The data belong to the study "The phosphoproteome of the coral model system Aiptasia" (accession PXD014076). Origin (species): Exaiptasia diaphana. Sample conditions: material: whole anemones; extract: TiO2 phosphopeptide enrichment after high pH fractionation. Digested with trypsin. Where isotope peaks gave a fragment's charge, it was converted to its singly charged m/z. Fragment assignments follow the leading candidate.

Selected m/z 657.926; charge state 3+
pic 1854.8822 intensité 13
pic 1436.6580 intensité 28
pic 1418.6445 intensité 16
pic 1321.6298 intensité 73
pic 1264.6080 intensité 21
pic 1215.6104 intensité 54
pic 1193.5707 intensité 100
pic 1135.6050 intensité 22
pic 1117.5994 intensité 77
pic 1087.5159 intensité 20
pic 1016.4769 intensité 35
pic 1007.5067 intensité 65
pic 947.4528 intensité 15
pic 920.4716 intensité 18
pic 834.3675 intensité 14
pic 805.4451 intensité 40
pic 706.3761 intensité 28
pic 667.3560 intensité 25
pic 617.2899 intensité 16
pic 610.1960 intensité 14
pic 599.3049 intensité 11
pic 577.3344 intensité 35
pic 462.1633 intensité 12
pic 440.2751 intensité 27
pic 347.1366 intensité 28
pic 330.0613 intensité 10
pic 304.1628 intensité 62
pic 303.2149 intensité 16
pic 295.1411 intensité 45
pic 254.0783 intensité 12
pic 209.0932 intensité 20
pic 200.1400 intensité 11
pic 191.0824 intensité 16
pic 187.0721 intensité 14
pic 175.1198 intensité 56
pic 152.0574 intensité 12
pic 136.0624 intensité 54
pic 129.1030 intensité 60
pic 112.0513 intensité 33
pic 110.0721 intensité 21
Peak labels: 1193.5707 is y10, 1321.6298 is y12, 1007.5067 is y8, 175.1198 is y1, 805.4451 is y6, 577.3344 is y4, 1436.6580 is y13, 706.3761 is y5, 440.2751 is y3, 1264.6080 is y11, 110.0721 is imm. H, 209.0932 is b2, 920.4716 is y7, 191.0824 is b2-H2O, 1418.6445 is y13-H2O, 303.2149 is y2, 187.0721 is int. GE, 610.1960 is b6-H3PO4
Call: (pyro)-QPS(ph)C(cam)DGAGESDVEHHKR, probability 99%
Molecular formula: C75H115N26O33PS
Theoretical neutral mass: 1970.7578 Da
Share of listed intensity explained: 49%
Bonds covered: 13 of 16
Order not shown by the fragments: Q1-P2, S3-C4, G8-E9